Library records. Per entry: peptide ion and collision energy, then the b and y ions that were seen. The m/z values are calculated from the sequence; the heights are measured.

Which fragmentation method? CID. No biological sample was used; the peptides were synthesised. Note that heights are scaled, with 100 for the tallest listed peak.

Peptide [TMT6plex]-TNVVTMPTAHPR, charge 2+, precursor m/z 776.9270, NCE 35
    x = 272.172 | rel = 16.0 | ann = y2
    x = 331.218 | rel = 20.0 | ann = b1
    x = 409.231 | rel = 7.0 | ann = y3
    x = 445.261 | rel = 46.0 | ann = b2
    x = 480.268 | rel = 6.0 | ann = y4
    x = 544.329 | rel = 68.0 | ann = b3
    x = 554.800 | rel = 1.0 | ann = y10 2+
    x = 581.315 | rel = 4.0 | ann = y5
    x = 611.822 | rel = 2.0 | ann = y11 2+
    x = 641.345 | rel = 26.0 | ann = b10 2+
    x = 643.398 | rel = 69.0 | ann = b4
    x = 678.368 | rel = 90.0 | ann = y6
    x = 689.871 | rel = 12.0 | ann = b11 2+
    x = 744.445 | rel = 81.0 | ann = b5
    x = 809.409 | rel = 34.0 | ann = y7
    x = 875.486 | rel = 63.0 | ann = b6
    x = 910.456 | rel = 100.0 | ann = y8
    x = 972.539 | rel = 2.0 | ann = b7
    x = 1009.525 | rel = 91.0 | ann = y9
    x = 1073.586 | rel = 12.0 | ann = b8
    x = 1108.593 | rel = 25.0 | ann = y10
    x = 1144.623 | rel = 27.0 | ann = b9
    x = 1222.636 | rel = 45.0 | ann = y11
    x = 1281.682 | rel = 23.0 | ann = b10
    x = 1378.735 | rel = 7.0 | ann = b11

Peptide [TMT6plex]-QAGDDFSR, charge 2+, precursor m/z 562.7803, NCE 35
    x = 175.119 | rel = 6.0 | ann = y1
    x = 262.151 | rel = 3.0 | ann = y2
    x = 358.229 | rel = 14.0 | ann = b1
    x = 409.219 | rel = 94.0 | ann = y3
    x = 429.266 | rel = 8.0 | ann = b2
    x = 486.287 | rel = 3.0 | ann = b3
    x = 524.246 | rel = 61.0 | ann = y4
    x = 601.314 | rel = 62.0 | ann = b4
    x = 639.273 | rel = 1.0 | ann = y5
    x = 696.295 | rel = 6.0 | ann = y6
    x = 716.341 | rel = 100.0 | ann = b5
    x = 767.332 | rel = 17.0 | ann = y7
    x = 863.410 | rel = 13.0 | ann = b6
    x = 950.442 | rel = 13.0 | ann = b7

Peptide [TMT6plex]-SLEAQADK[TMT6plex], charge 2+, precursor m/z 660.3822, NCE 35
    x = 317.202 | rel = 16.0 | ann = b1
    x = 376.276 | rel = 100.0 | ann = y1
    x = 430.286 | rel = 15.0 | ann = b2
    x = 491.303 | rel = 15.0 | ann = y2
    x = 559.329 | rel = 48.0 | ann = b3
    x = 562.340 | rel = 23.0 | ann = y3
    x = 630.366 | rel = 33.0 | ann = b4
    x = 690.398 | rel = 14.0 | ann = y4
    x = 758.425 | rel = 23.0 | ann = b5
    x = 761.435 | rel = 41.0 | ann = y5
    x = 829.462 | rel = 12.0 | ann = b6
    x = 890.478 | rel = 20.0 | ann = y6
    x = 944.489 | rel = 91.0 | ann = b7
    x = 1003.562 | rel = 12.0 | ann = y7

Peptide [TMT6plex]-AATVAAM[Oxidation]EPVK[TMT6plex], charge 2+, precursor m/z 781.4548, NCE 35
    x = 301.207 | rel = 9.0 | ann = b1
    x = 372.244 | rel = 10.0 | ann = b2
    x = 376.276 | rel = 32.0 | ann = y1
    x = 473.292 | rel = 23.0 | ann = b3
    x = 475.344 | rel = 3.0 | ann = y2
    x = 545.312 | rel = 2.0 | ann = y8 2+
    x = 572.397 | rel = 100.0 | ann = y3
    x = 643.398 | rel = 34.0 | ann = b5
    x = 701.440 | rel = 16.0 | ann = y4
    x = 714.435 | rel = 32.0 | ann = b6
    x = 848.475 | rel = 10.0 | ann = y5
    x = 861.470 | rel = 9.0 | ann = b7
    x = 919.512 | rel = 15.0 | ann = y6
    x = 990.549 | rel = 47.0 | ann = y7
    x = 1087.566 | rel = 1.0 | ann = b9
    x = 1089.618 | rel = 7.0 | ann = y8
    x = 1186.634 | rel = 11.0 | ann = b10
    x = 1190.665 | rel = 6.0 | ann = y9
    x = 1261.702 | rel = 4.0 | ann = y10

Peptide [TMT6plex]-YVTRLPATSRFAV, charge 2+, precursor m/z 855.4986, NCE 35
    x = 393.234 | rel = 12.2 | ann = b1
    x = 492.293 | rel = 12.2 | ann = y4
    x = 566.340 | rel = 2.4 | ann = b8 2+
    x = 579.325 | rel = 4.9 | ann = y5
    x = 593.350 | rel = 4.9 | ann = b3
    x = 609.856 | rel = 7.3 | ann = b9 2+
    x = 659.385 | rel = 4.9 | ann = y12 2+
    x = 680.373 | rel = 4.9 | ann = y6
    x = 687.906 | rel = 29.3 | ann = b10 2+
    x = 749.451 | rel = 26.8 | ann = b4
    x = 761.441 | rel = 24.4 | ann = b11 2+
    x = 796.959 | rel = 100.0 | ann = b12 2+
    x = 848.462 | rel = 14.6 | ann = y8
    x = 862.535 | rel = 4.9 | ann = b5
    x = 961.547 | rel = 24.4 | ann = y9
    x = 1030.625 | rel = 2.4 | ann = b7
    x = 1131.672 | rel = 2.4 | ann = b8
    x = 1218.695 | rel = 4.9 | ann = y11

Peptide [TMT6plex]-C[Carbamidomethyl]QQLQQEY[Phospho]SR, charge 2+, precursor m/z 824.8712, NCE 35
    x = 262.151 | rel = 4.0 | ann = y2
    x = 390.201 | rel = 36.0 | ann = b1
    x = 445.674 | rel = 2.0 | ann = y6 2+
    x = 502.216 | rel = 2.0 | ann = y7 2+
    x = 505.181 | rel = 47.0 | ann = y3
    x = 518.259 | rel = 35.0 | ann = b2
    x = 566.245 | rel = 1.0 | ann = y8 2+
    x = 630.274 | rel = 4.0 | ann = y9 2+
    x = 634.223 | rel = 22.0 | ann = y4
    x = 646.318 | rel = 80.0 | ann = b3
    x = 759.402 | rel = 100.0 | ann = b4
    x = 762.282 | rel = 31.0 | ann = y5
    x = 887.461 | rel = 88.0 | ann = b5
    x = 890.340 | rel = 3.0 | ann = y6
    x = 1003.424 | rel = 53.0 | ann = y7
    x = 1015.519 | rel = 53.0 | ann = b6
    x = 1131.483 | rel = 2.0 | ann = y8
    x = 1144.562 | rel = 71.0 | ann = b7
    x = 1259.542 | rel = 1.0 | ann = y9
    x = 1387.591 | rel = 13.0 | ann = b8
    x = 1474.624 | rel = 19.0 | ann = b9

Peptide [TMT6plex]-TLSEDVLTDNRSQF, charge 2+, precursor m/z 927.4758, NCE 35
    x = 331.218 | rel = 4.4 | ann = b1
    x = 444.302 | rel = 4.4 | ann = b2
    x = 490.743 | rel = 4.4 | ann = y8 2+
    x = 531.334 | rel = 2.2 | ann = b3
    x = 597.791 | rel = 4.4 | ann = y10 2+
    x = 651.321 | rel = 57.8 | ann = y5
    x = 660.377 | rel = 11.1 | ann = b4
    x = 662.312 | rel = 8.9 | ann = y11 2+
    x = 705.828 | rel = 33.3 | ann = y12 2+
    x = 737.391 | rel = 15.6 | ann = b11 2+
    x = 762.370 | rel = 35.5 | ann = y13 2+
    x = 766.348 | rel = 6.7 | ann = y6
    x = 775.404 | rel = 51.1 | ann = b5
    x = 780.907 | rel = 40.0 | ann = b12 2+
    x = 844.936 | rel = 100.0 | ann = b13 2+
    x = 867.396 | rel = 13.3 | ann = y7
    x = 874.472 | rel = 26.7 | ann = b6
    x = 980.480 | rel = 6.7 | ann = y8
    x = 987.556 | rel = 13.3 | ann = b7
    x = 1079.548 | rel = 35.5 | ann = y9
    x = 1088.604 | rel = 4.4 | ann = b8
    x = 1194.575 | rel = 8.9 | ann = y10
    x = 1203.631 | rel = 51.1 | ann = b9
    x = 1317.674 | rel = 2.2 | ann = b10
    x = 1323.618 | rel = 2.2 | ann = y11
    x = 1410.650 | rel = 8.9 | ann = y12
    x = 1523.734 | rel = 4.4 | ann = y13

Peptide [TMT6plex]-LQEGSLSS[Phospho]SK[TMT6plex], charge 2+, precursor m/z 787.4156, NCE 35
    x = 343.254 | rel = 19.0 | ann = b1
    x = 376.276 | rel = 26.0 | ann = y1
    x = 415.715 | rel = 2.0 | ann = y5 2+
    x = 459.231 | rel = 1.0 | ann = y6 2+
    x = 463.308 | rel = 100.0 | ann = y2
    x = 471.313 | rel = 22.0 | ann = b2
    x = 600.355 | rel = 67.0 | ann = b3
    x = 616.292 | rel = 3.0 | ann = y9 2+
    x = 630.306 | rel = 12.0 | ann = y3
    x = 657.377 | rel = 16.0 | ann = b4
    x = 717.338 | rel = 9.0 | ann = y4
    x = 744.409 | rel = 24.0 | ann = b5
    x = 830.422 | rel = 7.0 | ann = y5
    x = 857.493 | rel = 41.0 | ann = b6
    x = 917.454 | rel = 7.0 | ann = y6
    x = 944.525 | rel = 21.0 | ann = b7
    x = 974.476 | rel = 31.0 | ann = y7
    x = 1103.518 | rel = 7.0 | ann = y8
    x = 1111.523 | rel = 2.0 | ann = b8
    x = 1198.555 | rel = 4.0 | ann = b9
    x = 1231.577 | rel = 2.0 | ann = y9

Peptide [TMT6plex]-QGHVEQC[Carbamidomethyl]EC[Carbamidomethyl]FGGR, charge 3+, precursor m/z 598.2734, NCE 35
    x = 175.119 | rel = 4.0 | ann = y1
    x = 232.140 | rel = 3.0 | ann = y2
    x = 276.658 | rel = 48.0 | ann = b3 2+
    x = 289.162 | rel = 23.0 | ann = y3
    x = 298.634 | rel = 2.0 | ann = y5 2+
    x = 326.192 | rel = 26.0 | ann = b4 2+
    x = 358.229 | rel = 7.0 | ann = b1
    x = 390.714 | rel = 78.0 | ann = b5 2+
    x = 415.250 | rel = 15.0 | ann = b2
    x = 436.230 | rel = 25.0 | ann = y4
    x = 443.171 | rel = 11.0 | ann = y7 2+
    x = 454.743 | rel = 83.0 | ann = b6 2+
    x = 507.200 | rel = 12.0 | ann = y8 2+
    x = 534.758 | rel = 33.0 | ann = b7 2+
    x = 552.309 | rel = 100.0 | ann = b3
    x = 571.721 | rel = 8.0 | ann = y9 2+
    x = 621.255 | rel = 12.0 | ann = y10 2+
    x = 651.378 | rel = 27.0 | ann = b4
    x = 679.295 | rel = 20.0 | ann = b9 2+
    x = 689.785 | rel = 8.0 | ann = y11 2+
    x = 718.296 | rel = 3.0 | ann = y12 2+
    x = 725.304 | rel = 42.0 | ann = y6
    x = 752.829 | rel = 4.0 | ann = b10 2+
    x = 780.420 | rel = 28.0 | ann = b5
    x = 781.340 | rel = 20.0 | ann = b11 2+
    x = 809.851 | rel = 16.0 | ann = b12 2+
    x = 885.334 | rel = 53.0 | ann = y7
    x = 908.479 | rel = 8.0 | ann = b6
    x = 1013.393 | rel = 32.0 | ann = y8
    x = 1068.509 | rel = 1.0 | ann = b7
    x = 1142.435 | rel = 28.0 | ann = y9
    x = 1197.552 | rel = 1.0 | ann = b8
    x = 1241.504 | rel = 3.0 | ann = y10